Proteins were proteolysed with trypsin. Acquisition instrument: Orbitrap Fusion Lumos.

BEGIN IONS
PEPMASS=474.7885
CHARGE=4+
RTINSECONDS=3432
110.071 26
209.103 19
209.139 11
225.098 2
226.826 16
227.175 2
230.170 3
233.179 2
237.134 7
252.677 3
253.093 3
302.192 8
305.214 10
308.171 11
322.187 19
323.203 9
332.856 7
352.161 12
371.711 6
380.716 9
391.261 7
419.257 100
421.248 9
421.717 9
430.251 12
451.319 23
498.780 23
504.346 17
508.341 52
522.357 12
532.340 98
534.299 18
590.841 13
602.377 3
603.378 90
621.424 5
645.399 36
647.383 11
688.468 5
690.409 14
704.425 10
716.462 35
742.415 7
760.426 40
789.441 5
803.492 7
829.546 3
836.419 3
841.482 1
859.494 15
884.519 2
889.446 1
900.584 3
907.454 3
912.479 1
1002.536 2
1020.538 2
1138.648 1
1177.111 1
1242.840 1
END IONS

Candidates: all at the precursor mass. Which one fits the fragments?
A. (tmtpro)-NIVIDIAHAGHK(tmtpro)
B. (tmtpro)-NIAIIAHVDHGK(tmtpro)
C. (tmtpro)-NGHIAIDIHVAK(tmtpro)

B fits best.

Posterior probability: 99%
Peak identities: {"b1": 419.257, "b2": 532.340, "b3": 603.378, "y2": 508.341, "y4": 760.426, "y3": 645.399, "b4": 716.462, "imm. H": 110.071, "y6++": 498.780, "y1": 451.319, "int. IAH": 322.187, "int. AH": 209.103, "y7++": 534.299, "a2": 504.346, "y5": 859.494, "y8++": 590.841, "y5++": 430.251, "int. HVD": 352.161, "int. AHV": 308.171, "int. HV-CO": 209.139, "y9++": 647.383, "tag ion": 305.214, "y3++": 323.203, "y4++": 380.716, "y5-H2O++": 421.248, "y6+++": 332.856, "int. HV": 237.134, "a1": 391.261, "y4-H2O": 742.415, "y4-H2O++": 371.711, "a4": 688.468, "b6": 900.584, "b5": 829.546, "int. DH": 253.093, "int. DH-CO": 225.098, "int. II": 227.175, "y5-H2O": 841.482}